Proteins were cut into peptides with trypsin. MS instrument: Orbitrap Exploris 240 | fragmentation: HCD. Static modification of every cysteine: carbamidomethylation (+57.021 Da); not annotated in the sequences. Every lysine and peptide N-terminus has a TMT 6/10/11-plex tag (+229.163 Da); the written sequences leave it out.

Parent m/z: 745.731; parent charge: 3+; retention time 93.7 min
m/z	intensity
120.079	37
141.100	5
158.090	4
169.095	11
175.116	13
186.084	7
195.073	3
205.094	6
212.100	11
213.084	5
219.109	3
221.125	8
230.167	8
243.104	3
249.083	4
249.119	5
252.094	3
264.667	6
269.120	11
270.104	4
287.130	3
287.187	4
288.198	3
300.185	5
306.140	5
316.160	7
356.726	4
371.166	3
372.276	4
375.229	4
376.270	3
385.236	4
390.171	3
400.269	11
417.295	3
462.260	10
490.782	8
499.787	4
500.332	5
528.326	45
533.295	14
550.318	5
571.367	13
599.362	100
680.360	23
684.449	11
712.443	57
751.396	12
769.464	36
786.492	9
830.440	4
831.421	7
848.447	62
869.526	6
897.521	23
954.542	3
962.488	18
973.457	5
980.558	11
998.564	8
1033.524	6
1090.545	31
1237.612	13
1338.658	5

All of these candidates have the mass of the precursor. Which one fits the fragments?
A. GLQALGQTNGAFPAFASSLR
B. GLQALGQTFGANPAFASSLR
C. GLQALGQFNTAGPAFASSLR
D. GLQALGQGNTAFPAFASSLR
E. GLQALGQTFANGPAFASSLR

Final answer: B, GLQALGQTFGANPAFASSLR. A count of matched b and y ions gives 18 for A, 21 for B, 16 for C, 17 for D and 19 for E.

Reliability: 99%
Peak annotations:
mz,ion
175.116,y(1)
288.198,y(2)
375.229,y(3)
462.260,y(4)
533.295,y(5)
680.360,y(6)
751.396,y(7)
848.447,y(8)
962.488,y(9)
1033.524,y(10)
1090.545,y(11)
1237.612,y(12)
1338.658,y(13)
287.187,b(1)
400.269,b(2)
528.326,b(3)
599.362,b(4)
712.443,b(5)
769.464,b(6)
897.521,b(7)
998.564,b(8)
158.090,y(1)-NH3
830.440,y(8)-H2O
831.421,y(8)-NH3
980.558,b(8)-H2O
372.276,a(2)
500.332,a(3)
571.367,a(4)
684.449,a(5)
869.526,a(7)
141.100,internal PA-CO
169.095,internal PA
186.084,internal GQ
205.094,internal FG
212.100,internal NP
219.109,internal AF
221.125,internal TF-CO
243.104,internal GAN
249.119,internal TF
269.120,internal GQT-H2O
287.130,internal GQT
306.140,internal TFG
316.160,internal PAF
390.171,internal FGAN
120.079,Imm-F
230.167,cleaved tag